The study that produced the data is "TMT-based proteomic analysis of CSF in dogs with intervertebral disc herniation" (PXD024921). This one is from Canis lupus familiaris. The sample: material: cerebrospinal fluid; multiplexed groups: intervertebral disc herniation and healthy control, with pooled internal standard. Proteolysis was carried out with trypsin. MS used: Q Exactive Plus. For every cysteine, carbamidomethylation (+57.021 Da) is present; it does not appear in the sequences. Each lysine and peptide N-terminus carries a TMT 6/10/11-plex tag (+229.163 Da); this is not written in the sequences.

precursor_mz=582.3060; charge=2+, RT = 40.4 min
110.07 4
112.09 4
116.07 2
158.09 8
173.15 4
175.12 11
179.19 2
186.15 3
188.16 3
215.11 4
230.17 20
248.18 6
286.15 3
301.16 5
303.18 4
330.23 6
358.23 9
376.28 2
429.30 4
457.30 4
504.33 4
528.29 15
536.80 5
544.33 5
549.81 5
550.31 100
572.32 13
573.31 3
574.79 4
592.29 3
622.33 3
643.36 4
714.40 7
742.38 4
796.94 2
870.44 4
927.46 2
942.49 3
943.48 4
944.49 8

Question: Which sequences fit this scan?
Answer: QVDAAM(ox)AGR
Confidence in the match: 0.99

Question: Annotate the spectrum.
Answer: [(112.09, "Imm-R-NH3"), (158.09, "y1-NH3"), (175.12, "y1"), (215.11, "y2-NH3"), (230.17, "cleaved tag"), (286.15, "y3-NH3"), (303.18, "y3"), (330.23, "a1"), (358.23, "b1"), (429.30, "a2"), (457.30, "b2"), (528.29, "y6-CH4SO"), (544.33, "a3"), (550.31, "parent-CH4SO^2"), (572.32, "b3"), (592.29, "y6"), (643.36, "b4"), (714.40, "b5"), (742.38, "y8-CH4SO")]

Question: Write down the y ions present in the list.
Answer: y1, y3 and y6.

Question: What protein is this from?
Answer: Homeobox protein SEBOX (VTN, A0A8I3N567), residues 338 to 346.

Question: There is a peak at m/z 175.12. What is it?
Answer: The ion at m/z 175.12 is y1, corresponding to the last residue (R), charge 1+.